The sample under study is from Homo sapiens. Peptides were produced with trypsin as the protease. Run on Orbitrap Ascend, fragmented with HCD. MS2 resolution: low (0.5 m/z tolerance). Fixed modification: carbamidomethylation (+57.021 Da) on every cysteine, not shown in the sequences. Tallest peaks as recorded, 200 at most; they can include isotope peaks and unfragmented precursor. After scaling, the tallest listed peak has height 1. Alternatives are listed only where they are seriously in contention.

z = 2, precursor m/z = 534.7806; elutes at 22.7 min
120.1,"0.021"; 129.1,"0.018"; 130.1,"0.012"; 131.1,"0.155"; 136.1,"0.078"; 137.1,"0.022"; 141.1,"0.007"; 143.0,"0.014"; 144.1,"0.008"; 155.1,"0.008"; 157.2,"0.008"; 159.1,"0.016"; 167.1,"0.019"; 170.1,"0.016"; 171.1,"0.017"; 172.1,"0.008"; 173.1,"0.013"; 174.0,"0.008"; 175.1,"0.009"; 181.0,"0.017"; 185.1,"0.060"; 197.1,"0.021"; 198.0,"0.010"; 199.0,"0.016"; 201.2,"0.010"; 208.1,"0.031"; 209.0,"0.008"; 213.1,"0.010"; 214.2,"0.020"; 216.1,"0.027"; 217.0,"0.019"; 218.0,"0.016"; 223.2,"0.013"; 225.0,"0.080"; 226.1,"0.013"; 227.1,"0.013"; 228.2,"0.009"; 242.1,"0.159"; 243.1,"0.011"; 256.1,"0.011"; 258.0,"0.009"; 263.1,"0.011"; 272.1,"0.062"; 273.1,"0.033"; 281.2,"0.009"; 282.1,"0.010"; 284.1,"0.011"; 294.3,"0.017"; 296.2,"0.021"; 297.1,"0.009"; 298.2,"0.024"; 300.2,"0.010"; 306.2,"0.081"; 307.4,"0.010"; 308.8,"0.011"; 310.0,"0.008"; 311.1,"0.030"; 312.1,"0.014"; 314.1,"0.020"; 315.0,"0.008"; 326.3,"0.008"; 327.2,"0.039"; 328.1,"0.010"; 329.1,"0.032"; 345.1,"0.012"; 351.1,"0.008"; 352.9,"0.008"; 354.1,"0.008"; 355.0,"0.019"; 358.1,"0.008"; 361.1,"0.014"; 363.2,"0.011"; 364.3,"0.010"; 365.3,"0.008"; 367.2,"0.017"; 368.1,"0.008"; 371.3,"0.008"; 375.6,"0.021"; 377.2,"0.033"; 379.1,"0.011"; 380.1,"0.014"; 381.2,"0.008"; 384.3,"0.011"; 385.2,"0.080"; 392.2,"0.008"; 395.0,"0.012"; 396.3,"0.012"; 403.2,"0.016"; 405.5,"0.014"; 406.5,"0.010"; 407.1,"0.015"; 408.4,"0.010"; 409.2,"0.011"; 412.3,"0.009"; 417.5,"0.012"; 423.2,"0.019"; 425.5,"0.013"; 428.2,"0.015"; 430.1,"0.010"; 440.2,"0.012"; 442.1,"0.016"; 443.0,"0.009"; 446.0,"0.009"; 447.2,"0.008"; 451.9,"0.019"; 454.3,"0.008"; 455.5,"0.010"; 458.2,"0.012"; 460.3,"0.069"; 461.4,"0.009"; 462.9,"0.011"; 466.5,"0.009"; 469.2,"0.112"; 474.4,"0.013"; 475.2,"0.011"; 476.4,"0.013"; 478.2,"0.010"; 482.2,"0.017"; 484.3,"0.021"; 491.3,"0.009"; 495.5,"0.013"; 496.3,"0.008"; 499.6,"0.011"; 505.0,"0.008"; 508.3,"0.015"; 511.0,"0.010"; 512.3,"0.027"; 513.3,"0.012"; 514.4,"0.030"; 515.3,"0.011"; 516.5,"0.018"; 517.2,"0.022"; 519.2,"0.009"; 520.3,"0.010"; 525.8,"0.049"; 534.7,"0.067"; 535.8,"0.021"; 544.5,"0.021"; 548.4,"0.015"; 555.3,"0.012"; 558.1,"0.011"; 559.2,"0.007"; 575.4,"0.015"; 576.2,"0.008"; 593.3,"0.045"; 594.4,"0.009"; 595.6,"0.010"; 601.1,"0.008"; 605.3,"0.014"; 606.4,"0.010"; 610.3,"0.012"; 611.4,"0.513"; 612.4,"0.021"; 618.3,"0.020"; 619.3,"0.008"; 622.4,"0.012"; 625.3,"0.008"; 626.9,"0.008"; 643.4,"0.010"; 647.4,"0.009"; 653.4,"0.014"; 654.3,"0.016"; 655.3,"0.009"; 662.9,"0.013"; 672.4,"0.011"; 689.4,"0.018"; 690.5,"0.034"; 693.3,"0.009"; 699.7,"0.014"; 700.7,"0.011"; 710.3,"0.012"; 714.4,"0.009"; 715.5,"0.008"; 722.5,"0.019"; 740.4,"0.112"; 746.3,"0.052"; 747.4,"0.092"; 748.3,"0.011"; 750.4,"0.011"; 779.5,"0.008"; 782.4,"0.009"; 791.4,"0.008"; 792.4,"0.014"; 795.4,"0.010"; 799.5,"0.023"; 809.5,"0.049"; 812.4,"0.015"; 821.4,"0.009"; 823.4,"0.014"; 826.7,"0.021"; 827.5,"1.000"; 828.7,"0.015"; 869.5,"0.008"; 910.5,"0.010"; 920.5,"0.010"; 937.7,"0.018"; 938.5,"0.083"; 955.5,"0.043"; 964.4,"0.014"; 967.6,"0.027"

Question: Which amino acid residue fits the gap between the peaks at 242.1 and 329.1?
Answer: Measured gap 87.0 versus residue mass 87.0: a match to serine (S).

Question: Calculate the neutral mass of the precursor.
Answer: 1067.547 Da, calculated as (m/z − 1.00728) × 2.

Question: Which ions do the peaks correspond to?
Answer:
y(1): 185.1
y(2): 298.2
y(3): 385.2
y(4): 514.4
y(5): 611.4
y(5)(2+): 306.2
y(6): 740.4
y(7): 827.5
y(8): 955.5
b(2): 242.1
b(3): 329.1
y(5)-18: 593.3
y(7)-18: 809.5
y(8)-17: 938.5
y(8)-18(2+): 469.2
b(2)-17: 225.0
b(3)-18: 311.1
y(4) M+1: 515.3
y(5)-18 M+1: 594.4
y(5) M+1: 612.4
y(7) M+1: 828.7

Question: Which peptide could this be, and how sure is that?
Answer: LQSEPESIR[Label:13C(6)15N(4)]
Estimated confidence: 0.99

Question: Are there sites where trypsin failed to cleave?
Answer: No.

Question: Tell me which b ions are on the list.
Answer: b2 and b3.

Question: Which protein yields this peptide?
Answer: Clathrin light chain A (CLTA, P09496), residues 103 to 111.

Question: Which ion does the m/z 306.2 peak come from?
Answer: m/z 306.2 = y(5)(2+); the last 5 residues (PESIR), charge 2+.